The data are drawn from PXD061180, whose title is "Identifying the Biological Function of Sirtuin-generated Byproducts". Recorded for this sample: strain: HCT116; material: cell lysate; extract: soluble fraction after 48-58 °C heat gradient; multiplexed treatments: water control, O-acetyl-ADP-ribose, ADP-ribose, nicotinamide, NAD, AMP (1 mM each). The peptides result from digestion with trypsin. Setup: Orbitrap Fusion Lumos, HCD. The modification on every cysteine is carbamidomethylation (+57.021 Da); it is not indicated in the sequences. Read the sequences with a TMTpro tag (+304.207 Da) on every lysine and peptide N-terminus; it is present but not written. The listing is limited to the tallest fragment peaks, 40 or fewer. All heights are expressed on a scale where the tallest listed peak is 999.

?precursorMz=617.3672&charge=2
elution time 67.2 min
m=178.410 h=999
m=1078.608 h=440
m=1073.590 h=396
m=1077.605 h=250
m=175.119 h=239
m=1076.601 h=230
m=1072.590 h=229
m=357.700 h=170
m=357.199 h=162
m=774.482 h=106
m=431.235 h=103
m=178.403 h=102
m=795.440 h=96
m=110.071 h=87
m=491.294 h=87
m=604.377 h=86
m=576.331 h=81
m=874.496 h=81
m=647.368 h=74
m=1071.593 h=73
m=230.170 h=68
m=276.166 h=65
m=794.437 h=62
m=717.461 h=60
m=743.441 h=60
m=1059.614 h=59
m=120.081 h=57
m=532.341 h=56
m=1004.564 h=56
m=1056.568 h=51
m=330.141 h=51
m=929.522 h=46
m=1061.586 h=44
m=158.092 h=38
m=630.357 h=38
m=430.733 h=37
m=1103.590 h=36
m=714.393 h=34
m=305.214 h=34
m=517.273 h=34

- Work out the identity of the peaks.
  158.092 -> y1-NH3, 175.119 -> y1, 305.214 -> cleaved tag, 330.141 -> y3-NH3, 491.294 -> b1, 517.273 -> y5, 604.377 -> b2, 630.357 -> y6, 717.461 -> b3, 743.441 -> y7, 774.482 -> b4, 1059.614 -> b7

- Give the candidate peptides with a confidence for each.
  1) WILGIGDR: almost certain